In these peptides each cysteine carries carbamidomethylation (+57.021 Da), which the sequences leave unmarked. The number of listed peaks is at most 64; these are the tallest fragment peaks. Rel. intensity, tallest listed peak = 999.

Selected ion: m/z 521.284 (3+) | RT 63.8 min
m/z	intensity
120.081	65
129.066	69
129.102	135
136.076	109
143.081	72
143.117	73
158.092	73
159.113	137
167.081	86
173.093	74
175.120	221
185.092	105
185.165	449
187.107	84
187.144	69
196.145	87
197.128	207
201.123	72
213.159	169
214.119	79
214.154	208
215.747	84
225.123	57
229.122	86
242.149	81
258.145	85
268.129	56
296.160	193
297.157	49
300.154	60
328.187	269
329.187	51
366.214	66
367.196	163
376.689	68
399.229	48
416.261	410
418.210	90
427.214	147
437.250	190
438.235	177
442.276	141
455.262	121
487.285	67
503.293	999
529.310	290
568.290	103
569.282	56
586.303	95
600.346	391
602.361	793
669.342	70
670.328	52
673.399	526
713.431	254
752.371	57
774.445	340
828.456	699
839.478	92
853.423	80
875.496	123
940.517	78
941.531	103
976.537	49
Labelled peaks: y1+ (175.120) | y4+ (416.261) | y5+ (503.293) | y6+ (602.361) | y7+ (673.399) | y8+ (774.445) | y9+ (875.496) | y10+ (976.537) | b2+ (242.149) | b5+ (455.262) | b6+ (586.303) | y1-NH3+ (158.092) | y4-NH3+ (399.229) | b2-NH3+ (225.123) | b3-NH3+ (296.160) | b4-H2O+ (366.214) | b4-NH3+ (367.196) | b5-H2O+ (437.250) | b5-NH3+ (438.235) | b6-H2O+ (568.290) | b6-NH3+ (569.282) | b7-H2O+ (669.342) | b7-NH3+ (670.328) | a2+ (214.154) | int AA (143.081) | int VS-CO (159.113) | int TA (173.093) | int VS (187.107) | int AAA (214.119) | int AVS (258.145)
Call: QIAAAMTTTAVSGLAR, probability 0.99
Molecular formula: C65H116N20O22S
Bonds covered: 10 of 15
Protein: 2-isopropylmalate synthase (leuA, A0AAX1K392)
Observed mass: 1560.830 Da

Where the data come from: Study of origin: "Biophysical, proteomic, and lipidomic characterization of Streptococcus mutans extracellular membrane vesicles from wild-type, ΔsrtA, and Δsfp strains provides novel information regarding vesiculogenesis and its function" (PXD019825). In terms of species, the sample is from Streptococcus mutans serotype C. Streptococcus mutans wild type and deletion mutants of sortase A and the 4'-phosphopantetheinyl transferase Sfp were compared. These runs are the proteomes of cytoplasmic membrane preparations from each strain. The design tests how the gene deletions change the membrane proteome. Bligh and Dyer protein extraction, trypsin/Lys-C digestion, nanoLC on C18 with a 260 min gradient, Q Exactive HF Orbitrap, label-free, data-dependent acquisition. Sample conditions: material: cytoplasmic membrane; medium: Terleckyj defined medium; genotype: srtA deletion. Digested with trypsin. MS/MS acquired on Q Exactive HF.